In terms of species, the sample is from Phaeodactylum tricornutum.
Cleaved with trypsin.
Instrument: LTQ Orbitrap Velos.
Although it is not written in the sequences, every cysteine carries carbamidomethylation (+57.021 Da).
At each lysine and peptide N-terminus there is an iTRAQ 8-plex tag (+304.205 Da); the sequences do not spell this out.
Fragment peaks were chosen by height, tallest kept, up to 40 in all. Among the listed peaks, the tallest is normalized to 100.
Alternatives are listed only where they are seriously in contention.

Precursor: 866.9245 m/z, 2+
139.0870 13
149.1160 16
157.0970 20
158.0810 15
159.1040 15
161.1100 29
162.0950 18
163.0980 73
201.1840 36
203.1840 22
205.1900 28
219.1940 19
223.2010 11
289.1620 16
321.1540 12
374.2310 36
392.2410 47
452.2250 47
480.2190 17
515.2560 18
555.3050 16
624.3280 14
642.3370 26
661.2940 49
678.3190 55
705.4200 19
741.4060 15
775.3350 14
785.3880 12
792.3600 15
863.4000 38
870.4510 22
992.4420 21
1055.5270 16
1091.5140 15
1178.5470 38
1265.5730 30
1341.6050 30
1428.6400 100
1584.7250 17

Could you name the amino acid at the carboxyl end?
Y, that is, tyrosine.

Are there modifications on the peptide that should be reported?
Yes, this peptide carries deamidation on Q5.

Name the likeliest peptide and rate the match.
#1 SYSVQ[+0.9840]ANPEGGRY | 0.99

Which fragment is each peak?
452.2250 (y4); 678.3190 (y6); 792.3600 (y7); 863.4000 (y8); 992.4420 (y9); 1091.5140 (y10); 1178.5470 (y11); 1341.6050 (y12); 392.2410 (b1); 555.3050 (b2); 642.3370 (b3); 741.4060 (b4); 870.4510 (b5); 1055.5270 (b7); 321.1540 (y2-NH3); 661.2940 (y6-NH3); 775.3350 (y7-NH3); 624.3280 (b3-H2O)